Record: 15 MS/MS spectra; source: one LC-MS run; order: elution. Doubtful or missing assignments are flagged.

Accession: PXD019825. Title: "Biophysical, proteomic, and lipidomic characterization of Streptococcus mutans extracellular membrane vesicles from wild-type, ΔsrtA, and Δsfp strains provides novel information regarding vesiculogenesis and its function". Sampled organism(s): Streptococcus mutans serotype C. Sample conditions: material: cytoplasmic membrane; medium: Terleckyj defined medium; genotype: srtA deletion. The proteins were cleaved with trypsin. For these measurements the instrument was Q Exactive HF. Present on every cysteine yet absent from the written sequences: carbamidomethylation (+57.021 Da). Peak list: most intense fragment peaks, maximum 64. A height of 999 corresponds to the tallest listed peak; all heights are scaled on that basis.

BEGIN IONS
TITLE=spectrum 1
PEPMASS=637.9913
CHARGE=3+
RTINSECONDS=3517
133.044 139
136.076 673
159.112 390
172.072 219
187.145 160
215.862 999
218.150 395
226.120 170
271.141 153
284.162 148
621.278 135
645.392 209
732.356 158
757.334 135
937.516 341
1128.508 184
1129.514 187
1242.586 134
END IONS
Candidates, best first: {"NGVSTIVIAGKDYGMGSSR": "60%"}
Neutral mass: 1910.952 Da
Peak labels: imm(Y) 136.076, b2 172.072, b3 271.141, y7 757.334, y11 1128.508, y11 iso1 1129.514

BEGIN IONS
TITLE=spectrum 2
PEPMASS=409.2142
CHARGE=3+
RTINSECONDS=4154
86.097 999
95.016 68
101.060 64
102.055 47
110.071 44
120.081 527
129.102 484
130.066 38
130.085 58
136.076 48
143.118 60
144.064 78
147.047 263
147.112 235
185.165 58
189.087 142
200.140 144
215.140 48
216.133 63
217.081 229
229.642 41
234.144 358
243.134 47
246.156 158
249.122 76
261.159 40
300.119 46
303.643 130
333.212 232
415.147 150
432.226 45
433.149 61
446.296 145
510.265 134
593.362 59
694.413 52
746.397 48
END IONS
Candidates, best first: {"DTDTVTFLVSK": "99%"}
Mods: none
Calculated mass: 1224.6238 Da
Intensity explained: 72%
Neutral mass: 1224.621 Da
Peak labels: imm(L/I) 86.097, imm(F) 120.081, y1-H2O 129.102, y1-NH3 130.085, y1 147.112, a2 189.087, y4-NH3++ 215.140, y2-H2O 216.133, b2 217.081, y2 234.144, int TF 249.122, int FL 261.159, y3 333.212, b4-H2O 415.147, b4 433.149, y4 446.296, y5 593.362, y6 694.413

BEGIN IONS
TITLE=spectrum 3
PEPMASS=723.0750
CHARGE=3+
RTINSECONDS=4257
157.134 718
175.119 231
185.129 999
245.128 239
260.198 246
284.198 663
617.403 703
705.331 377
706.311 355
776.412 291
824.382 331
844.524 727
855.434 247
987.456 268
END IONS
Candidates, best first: {"ALVITHGHEDHIGGIPFLLK": "90%"}
Mods: none
Calculated mass: 2166.1950 Da
Intensity explained: 67%
Neutral mass: 2166.203 Da
Peak labels: a2 157.134, b2 185.129, int PF 245.128, y2 260.198, b3 284.198, y5 617.403, y8 844.524

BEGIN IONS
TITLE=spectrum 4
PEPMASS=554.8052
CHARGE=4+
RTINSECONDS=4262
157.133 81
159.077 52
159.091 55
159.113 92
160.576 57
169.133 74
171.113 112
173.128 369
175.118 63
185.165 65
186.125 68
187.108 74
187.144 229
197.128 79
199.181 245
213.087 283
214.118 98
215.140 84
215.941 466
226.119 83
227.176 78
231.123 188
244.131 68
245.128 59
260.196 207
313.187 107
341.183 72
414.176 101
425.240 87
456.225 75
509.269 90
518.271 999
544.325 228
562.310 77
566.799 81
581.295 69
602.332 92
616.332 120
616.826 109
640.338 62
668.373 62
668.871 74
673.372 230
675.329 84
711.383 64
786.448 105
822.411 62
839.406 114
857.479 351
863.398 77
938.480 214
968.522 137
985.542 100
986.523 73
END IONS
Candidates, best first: {"ADKKHPFGPGPVQALEHFLK": "90%"}
Mods: none
Calculated mass: 2215.1902 Da
Intensity explained: 43%
Neutral mass: 2215.192 Da
Peak labels: a2 159.077, y2 260.196, int QAL 313.187, int EHF 414.176, int PFGPG 456.225, b10-H2O++ 509.269, b10++ 518.271, y4 544.325, b5-H2O 562.310, b11++ 566.799, b12++ 616.332, y12++ 668.373, y12++ iso1 668.871, y5 673.372, y6 786.448, y7 857.479, y8-NH3 968.522, y8 985.542

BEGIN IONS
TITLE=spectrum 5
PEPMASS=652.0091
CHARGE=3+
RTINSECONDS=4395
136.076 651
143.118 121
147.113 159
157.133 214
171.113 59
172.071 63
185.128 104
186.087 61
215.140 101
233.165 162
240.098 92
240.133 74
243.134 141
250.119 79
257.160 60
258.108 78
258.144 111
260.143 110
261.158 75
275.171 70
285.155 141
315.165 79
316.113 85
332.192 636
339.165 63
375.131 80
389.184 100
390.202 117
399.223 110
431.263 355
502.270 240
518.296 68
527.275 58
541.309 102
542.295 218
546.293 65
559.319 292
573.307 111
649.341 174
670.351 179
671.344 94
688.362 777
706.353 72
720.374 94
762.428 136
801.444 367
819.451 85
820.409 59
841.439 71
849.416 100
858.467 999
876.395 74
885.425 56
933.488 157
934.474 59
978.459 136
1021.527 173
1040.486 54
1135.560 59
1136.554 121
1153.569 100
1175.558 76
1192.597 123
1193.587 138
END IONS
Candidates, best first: {"MKELFIGNYGLEQVGQK": "99%"}
Mods: none
Calculated mass: 1953.0030 Da
Intensity explained: 80%
Neutral mass: 1953.005 Da
Peak labels: imm(Y) 136.076, int IG-CO 143.118, y1 147.113, int IG 171.113, int GN 172.071, int GQ 186.087, int EL-CO 215.140, int LF-CO 233.165, int EQ-H2O 240.098, int EL 243.134, y2-H2O 257.160, int EQ 258.108, y2-NH3 258.144, b2 260.143, int LF 261.158, y2 275.171, int IGN 285.155, y3-NH3 315.165, y3 332.192, b3 389.184, int ELF 390.202, y4 431.263, b4 502.270, int KELF 518.296, y5-NH3 542.295, y5 559.319, b5 649.341, y6-H2O 670.351, y6-NH3 671.344, y6 688.362, b6 762.428, y7 801.444, b7 819.451, y8-NH3 841.439, y8 858.467, b8 933.488, y9 1021.527, y10 1135.560, b10-NH3 1136.554, b10 1153.569, y11-NH3 1175.558, y11 1192.597
Apparently also in the isolation window: AIIDEAFSKEEFAAAARN (3+, m/z 651.66): b2 185.128, y6 573.307, y7 720.374, y8 849.416, y9 978.459, y11 1193.587

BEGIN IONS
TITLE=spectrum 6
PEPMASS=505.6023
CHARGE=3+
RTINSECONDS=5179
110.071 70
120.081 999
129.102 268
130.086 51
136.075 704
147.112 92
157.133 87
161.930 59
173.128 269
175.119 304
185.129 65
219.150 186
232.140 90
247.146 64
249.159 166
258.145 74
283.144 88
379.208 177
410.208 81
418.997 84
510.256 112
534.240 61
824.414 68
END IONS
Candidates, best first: {"VFYIAPNSLSFEK": "90%"}
Mods: none
Calculated mass: 1513.7817 Da
Intensity explained: 68%
Neutral mass: 1513.785 Da
Peak labels: imm(F) 120.081, y1-H2O 129.102, y1-NH3 130.086, imm(Y) 136.075, y1 147.112, int IA-CO 157.133, int IA 185.129, a2 219.150, b2 247.146, y2-H2O 258.145, b3 410.208, y4 510.256, y7 824.414

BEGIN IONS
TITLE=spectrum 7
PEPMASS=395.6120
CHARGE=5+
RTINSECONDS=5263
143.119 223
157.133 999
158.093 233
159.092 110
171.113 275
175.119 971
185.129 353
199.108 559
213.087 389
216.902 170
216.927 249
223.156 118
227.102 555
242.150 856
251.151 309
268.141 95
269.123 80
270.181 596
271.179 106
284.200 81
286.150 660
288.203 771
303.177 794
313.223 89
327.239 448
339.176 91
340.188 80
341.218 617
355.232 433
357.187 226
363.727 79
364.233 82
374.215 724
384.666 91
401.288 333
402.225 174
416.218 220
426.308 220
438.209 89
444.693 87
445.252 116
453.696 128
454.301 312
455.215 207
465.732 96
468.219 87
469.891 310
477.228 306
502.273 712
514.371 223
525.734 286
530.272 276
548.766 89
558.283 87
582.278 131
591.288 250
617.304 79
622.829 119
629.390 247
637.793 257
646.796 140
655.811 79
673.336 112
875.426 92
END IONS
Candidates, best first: {"GDFIHDLSLEAFEVLLR": "90%"}
Mods: none
Calculated mass: 1973.0258 Da
Intensity explained: 15%
Neutral mass: 1973.024 Da
Peak labels: y1-NH3 158.093, y1 175.119, y2-NH3 271.179, y2 288.203, y3 401.288, y5 629.390, b12++ 673.336

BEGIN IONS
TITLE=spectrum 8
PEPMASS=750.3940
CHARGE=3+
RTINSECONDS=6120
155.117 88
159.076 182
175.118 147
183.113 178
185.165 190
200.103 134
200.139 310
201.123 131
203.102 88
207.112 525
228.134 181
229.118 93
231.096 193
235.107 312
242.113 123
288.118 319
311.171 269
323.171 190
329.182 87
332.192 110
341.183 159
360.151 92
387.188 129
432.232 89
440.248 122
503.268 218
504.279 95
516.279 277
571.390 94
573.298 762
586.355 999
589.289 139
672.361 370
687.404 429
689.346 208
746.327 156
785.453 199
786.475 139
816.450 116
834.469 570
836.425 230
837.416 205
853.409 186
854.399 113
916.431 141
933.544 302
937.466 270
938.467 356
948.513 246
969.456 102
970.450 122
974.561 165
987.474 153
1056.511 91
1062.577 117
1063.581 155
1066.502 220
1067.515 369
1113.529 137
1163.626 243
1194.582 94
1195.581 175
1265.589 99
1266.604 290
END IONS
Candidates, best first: {"TGEVSSNALGAVTEVFTPGSVVK": "99%"}
Mods: none
Calculated mass: 2248.1587 Da
Intensity explained: 34%
Neutral mass: 2248.160 Da
Peak labels: b2 159.076, int PGS 242.113, b3 288.118, int PGSV 341.183, int SSNA 360.151, b4 387.188, int PGSVV 440.248, y6 586.355, y7 687.404, b8 746.327, y8-H2O 816.450, y8 834.469, b10 916.431, y9 933.544, b11-H2O 969.456, b11-NH3 970.450, b11 987.474, y10 1062.577, y10 iso1 1063.581, y11 1163.626
Apparently also in the isolation window: NITISVNQGEFVYLVGPSGAGK (3+, m/z 750.73): b2 228.134, b3 329.182, y4 332.192, y6 516.279, y7 573.298, y9 785.453, y10 948.513

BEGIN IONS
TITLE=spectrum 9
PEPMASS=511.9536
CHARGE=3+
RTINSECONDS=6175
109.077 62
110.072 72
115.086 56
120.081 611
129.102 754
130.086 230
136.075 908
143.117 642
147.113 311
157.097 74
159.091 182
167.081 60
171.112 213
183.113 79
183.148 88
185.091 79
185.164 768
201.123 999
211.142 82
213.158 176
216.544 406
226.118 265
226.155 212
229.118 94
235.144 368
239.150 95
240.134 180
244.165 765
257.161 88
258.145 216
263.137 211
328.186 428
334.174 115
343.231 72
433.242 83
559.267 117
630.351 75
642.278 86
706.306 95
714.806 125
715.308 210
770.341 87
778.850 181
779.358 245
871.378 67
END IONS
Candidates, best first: {"AVYVISPQWFVPK": "99%"}
Mods: none
Calculated mass: 1532.8391 Da
Intensity explained: 46%
Neutral mass: 1532.839 Da
Peak labels: imm(F) 120.081, y1-H2O 129.102, y1-NH3 130.086, imm(Y) 136.075, a2 143.117, y1 147.113, imm(W) 159.091, b2 171.112, y2-H2O 226.155, y2 244.165, b3 334.174, y3 343.231, b4 433.242, int PQWF 559.267

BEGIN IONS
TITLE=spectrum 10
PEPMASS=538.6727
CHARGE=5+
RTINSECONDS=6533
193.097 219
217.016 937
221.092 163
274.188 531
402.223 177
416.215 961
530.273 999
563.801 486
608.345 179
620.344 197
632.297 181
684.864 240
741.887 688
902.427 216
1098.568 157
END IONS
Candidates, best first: {"GYANPQVSGYLGVWVPVGAAADQDVR": "60%"}
Neutral mass: 2688.327 Da
Peak labels: a2 193.097, b2 221.092, y2 274.188, y5 632.297, y14++ 741.887, y9 902.427, y11 1098.568

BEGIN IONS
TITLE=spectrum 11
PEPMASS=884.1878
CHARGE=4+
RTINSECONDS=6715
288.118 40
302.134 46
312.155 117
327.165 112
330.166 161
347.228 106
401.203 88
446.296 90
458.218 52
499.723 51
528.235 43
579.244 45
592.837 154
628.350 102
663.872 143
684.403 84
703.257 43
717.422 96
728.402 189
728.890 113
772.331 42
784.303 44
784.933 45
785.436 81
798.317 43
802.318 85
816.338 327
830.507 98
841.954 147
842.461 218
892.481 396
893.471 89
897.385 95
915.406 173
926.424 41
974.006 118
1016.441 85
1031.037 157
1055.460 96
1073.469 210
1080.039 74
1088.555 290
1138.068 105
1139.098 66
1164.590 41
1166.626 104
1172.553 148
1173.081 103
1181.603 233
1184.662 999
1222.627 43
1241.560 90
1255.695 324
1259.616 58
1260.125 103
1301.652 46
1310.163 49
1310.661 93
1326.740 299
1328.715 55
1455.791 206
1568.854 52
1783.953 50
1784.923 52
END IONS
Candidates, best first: {"ITDANGNEVTGVSVDNYTNLEAAPQEIRDVLSK isolated at M+1": "90%"}
Mods: none
Calculated mass: 3531.7329 Da
Intensity explained: 72%
Neutral mass: 3532.722 Da (M+1 peak)
Peak labels: int TDA 288.118, int SVD 302.134, b3-H2O 312.155, b3 330.166, y3 347.228, b4 401.203, y4 446.296, y10++ 592.837, y11++ 628.350, y12++ 663.872, y6 717.422, y13++ 728.402, y14++ 784.933, y14++ iso1 785.436, b8-NH3 798.317, y7 830.507, y15++ 841.954, y15++ iso1 842.461, y16++ 892.481, b9-NH3 897.385, y17++ 974.006, y18++ 1031.037, b11-NH3 1055.460, y19-NH3++ 1080.039, y19++ 1088.555, y20++ 1138.068, y21-NH3++ 1173.081, y21++ 1181.603, y10 1184.662, y22-NH3++ 1222.627, b13-NH3 1241.560, y11 1255.695, y24-NH3++ 1301.652, y24++ 1310.163, y24++ iso1 1310.661, y12 1326.740, y13 1455.791, y14 1568.854, y16 1783.953

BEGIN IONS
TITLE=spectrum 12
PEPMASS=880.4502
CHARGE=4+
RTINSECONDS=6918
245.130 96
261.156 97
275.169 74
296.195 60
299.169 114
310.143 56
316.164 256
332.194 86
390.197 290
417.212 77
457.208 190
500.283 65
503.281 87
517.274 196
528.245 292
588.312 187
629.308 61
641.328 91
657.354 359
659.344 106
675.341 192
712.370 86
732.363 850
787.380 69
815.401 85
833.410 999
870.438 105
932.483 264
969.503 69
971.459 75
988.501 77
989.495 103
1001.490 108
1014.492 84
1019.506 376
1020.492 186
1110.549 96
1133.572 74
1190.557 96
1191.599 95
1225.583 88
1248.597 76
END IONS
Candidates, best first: {"ETPFALAGTEGWTLNGYHQLSLISVTGSANAANK": "90%"}
Mods: none
Calculated mass: 3517.7478 Da
Intensity explained: 68%
Neutral mass: 3517.772 Da
Peak labels: int PF 245.130, y2 261.156, b3-H2O 310.143, int PFA 316.164, y3 332.194, y9++ 417.212, b4-H2O 457.208, y5 517.274, b5-H2O 528.245, y6 588.312, b6-H2O 641.328, b6 659.344, y7 675.341, b7-H2O 712.370, y8 732.363, y9-H2O 815.401, y9 833.410, b9-H2O 870.438, y10 932.483, y11-H2O 1001.490, y11 1019.506
Apparently also in the isolation window: ANLFTGWADVDLSEEGTQQAIDAGK (3+, m/z 879.43): y3 275.169, b3 299.169, y4 390.197, y5 503.281, y10 988.501, b11 1190.557

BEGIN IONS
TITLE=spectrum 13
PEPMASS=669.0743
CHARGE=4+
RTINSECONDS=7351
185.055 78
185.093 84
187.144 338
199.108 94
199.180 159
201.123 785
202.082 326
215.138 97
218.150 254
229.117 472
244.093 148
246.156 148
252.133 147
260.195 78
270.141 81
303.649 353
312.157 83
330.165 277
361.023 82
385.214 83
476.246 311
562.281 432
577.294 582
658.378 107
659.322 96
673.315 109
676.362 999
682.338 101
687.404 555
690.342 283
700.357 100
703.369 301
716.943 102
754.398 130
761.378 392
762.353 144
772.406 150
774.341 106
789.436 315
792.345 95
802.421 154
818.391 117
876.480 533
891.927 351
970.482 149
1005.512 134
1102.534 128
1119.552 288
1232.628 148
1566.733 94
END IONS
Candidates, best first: {"SNPATYTGVFDDIRDLFAQTNEAK": "90%"}
Mods: none
Calculated mass: 2672.2718 Da
Intensity explained: 38%
Neutral mass: 2672.268 Da
Peak labels: b2-NH3 185.055, y2-NH3 201.123, b2 202.082, y2 218.150, int PAT-H2O 252.133, int PAT 270.141, y3-NH3 330.165, y5 562.281, y6-NH3 673.315, y6 690.342, y12++ 703.369, y7 761.378, b8-H2O 774.341, b8 792.345, y14++ 818.391, y15++ 891.927, y10-NH3 1119.552
Apparently also in the isolation window: DLTTDLLINESIVTTEAR (3+, m/z 668.69): b2 229.117, y2 246.156, y4 476.246, y5 577.294, b6 659.322, y6 676.362, b7 772.406, y8 876.480, y9 1005.512

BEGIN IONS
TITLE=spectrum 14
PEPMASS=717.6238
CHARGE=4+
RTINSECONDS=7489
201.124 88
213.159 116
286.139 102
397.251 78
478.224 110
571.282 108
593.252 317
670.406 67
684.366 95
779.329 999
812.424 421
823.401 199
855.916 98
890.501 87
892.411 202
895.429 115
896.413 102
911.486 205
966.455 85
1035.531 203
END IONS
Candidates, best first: {"DREGLLQVFVDSAVADFDKLHDLHK": "90%"}
Mods: none
Calculated mass: 2866.4614 Da
Intensity explained: 31%
Neutral mass: 2866.466 Da
Peak labels: b5++ 286.139, y3 397.251, b5 571.282, b6 684.366, b7 812.424, y15++ 855.916, y7 890.501, b8 911.486

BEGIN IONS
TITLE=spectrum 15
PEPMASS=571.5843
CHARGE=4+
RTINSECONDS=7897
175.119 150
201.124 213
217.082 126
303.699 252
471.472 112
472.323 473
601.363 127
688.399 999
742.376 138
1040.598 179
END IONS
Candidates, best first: {"LIDKIEQISITDLISEAIIR": "90%"}
Mods: none
Calculated mass: 2282.3097 Da
Intensity explained: 82%
Neutral mass: 2282.308 Da
Peak labels: y1 175.119, int IS 201.124, int TD 217.082, y4 472.323, y5 601.363, y6 688.399, b9 1040.598